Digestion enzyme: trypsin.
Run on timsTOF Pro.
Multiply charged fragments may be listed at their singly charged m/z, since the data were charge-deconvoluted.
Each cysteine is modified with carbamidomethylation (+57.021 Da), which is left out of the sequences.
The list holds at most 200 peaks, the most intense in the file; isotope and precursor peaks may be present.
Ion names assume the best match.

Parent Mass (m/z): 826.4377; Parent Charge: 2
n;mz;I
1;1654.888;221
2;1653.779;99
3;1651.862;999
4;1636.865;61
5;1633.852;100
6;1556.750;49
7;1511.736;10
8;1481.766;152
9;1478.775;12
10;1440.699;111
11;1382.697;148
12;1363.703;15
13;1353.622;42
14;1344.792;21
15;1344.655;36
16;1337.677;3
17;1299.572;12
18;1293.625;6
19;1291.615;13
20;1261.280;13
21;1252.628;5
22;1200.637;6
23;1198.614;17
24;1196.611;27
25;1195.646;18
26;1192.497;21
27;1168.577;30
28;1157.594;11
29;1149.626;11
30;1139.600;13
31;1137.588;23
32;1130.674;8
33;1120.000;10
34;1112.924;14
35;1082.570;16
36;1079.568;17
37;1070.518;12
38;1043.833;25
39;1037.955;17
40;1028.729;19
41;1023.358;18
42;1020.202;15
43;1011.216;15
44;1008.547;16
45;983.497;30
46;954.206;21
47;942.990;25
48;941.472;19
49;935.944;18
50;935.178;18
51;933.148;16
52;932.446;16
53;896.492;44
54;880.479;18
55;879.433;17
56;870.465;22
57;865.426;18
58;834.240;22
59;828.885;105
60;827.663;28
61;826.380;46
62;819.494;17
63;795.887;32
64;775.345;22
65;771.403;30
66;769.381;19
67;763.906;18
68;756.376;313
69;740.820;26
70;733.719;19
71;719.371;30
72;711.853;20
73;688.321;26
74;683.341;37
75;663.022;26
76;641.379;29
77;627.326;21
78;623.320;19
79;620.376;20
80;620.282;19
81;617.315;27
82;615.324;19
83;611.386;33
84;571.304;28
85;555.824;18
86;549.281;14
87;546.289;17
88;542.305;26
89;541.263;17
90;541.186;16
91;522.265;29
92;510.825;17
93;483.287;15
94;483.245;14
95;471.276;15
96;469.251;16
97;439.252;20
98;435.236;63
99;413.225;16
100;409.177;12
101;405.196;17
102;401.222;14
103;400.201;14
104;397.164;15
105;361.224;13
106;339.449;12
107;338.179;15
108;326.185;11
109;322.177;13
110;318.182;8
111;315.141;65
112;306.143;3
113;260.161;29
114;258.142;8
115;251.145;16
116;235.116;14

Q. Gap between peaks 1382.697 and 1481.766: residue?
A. A residue mass of 99.068, that of valine (V), matches the observed gap of 99.069.

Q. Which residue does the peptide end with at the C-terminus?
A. It is arginine (R).

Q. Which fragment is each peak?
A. 338.18 -> y2 | 435.24 -> y3 | 522.27 -> y4 | 756.38 -> y6 | 983.50 -> y8 | 1082.57 -> y9 | 1139.60 -> y10 | 1196.61 -> y11 | 1382.70 -> y12 | 1481.77 -> y13 | 896.49 -> b9 | 483.25 -> y8-18^2 | 683.34 -> y12-17^2 | 1651.86 -> parent

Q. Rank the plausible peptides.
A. AVVWGGVNIPHSPYR [99%]

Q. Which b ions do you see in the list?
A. b9.

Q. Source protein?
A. Filamin-B (Flnb, Q80X90), residues 719 to 733.